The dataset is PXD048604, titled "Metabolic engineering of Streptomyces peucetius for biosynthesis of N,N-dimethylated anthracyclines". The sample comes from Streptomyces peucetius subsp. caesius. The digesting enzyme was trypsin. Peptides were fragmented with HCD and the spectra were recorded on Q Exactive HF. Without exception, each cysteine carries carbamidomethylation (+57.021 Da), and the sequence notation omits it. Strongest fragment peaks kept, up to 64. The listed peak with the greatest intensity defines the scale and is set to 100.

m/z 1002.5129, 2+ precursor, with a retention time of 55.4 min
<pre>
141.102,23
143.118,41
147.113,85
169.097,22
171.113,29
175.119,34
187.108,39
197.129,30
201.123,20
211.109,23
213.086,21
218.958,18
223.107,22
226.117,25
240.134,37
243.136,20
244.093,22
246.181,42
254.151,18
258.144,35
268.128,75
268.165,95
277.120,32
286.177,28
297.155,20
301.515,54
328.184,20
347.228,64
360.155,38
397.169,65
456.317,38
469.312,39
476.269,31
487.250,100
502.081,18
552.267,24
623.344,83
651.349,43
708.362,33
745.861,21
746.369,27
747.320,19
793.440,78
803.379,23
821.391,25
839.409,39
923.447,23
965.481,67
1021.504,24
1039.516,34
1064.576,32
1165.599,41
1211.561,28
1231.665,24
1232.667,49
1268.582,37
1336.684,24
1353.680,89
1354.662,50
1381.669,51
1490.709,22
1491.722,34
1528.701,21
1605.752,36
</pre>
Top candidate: VSVLDHGMTVGDGIFETVK
Confidence in the match: 99%
Next best: nothing close
Elemental formula: C88H142N22O29S
Mass error: +3.9 ppm
Explained intensity: 61%
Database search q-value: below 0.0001
Source protein: aminodeoxychorismate lyase (OGH68_06375, A0ABY6I2S6)
Position in protein: 17-35
Observed mass: 2003.011 Da
Residues the ladder does not order: V1-S2, G11-D12
Explained peaks: internal GI-CO (143.118); y(1) (147.113); b(2)-H2O (169.097); internal GI (171.113); b(2) (187.108); internal TV (201.123); internal TVG-H2O (240.134); y(2) (246.181); internal TVG (258.144); b(3)-H2O (268.165); internal FE (277.120); b(3) (286.177); internal VLD (328.184); y(3) (347.228); y(4) (476.269); y(5) (623.344); b(6) (651.349); b(7) (708.362); y(14)++ (745.861); y(14)++ M+1 (746.369); y(7) (793.440); y(15)++ (803.379); b(8)-H2O (821.391); b(8) (839.409); y(9) (965.481); b(10)-H2O (1021.504); b(10) (1039.516); y(10) (1064.576); y(11) (1165.599); b(12) (1211.561); b(13) (1268.582); y(13) (1353.680); b(14) (1381.669); y(14) (1490.709); y(14) M+1 (1491.722); y(15) (1605.752)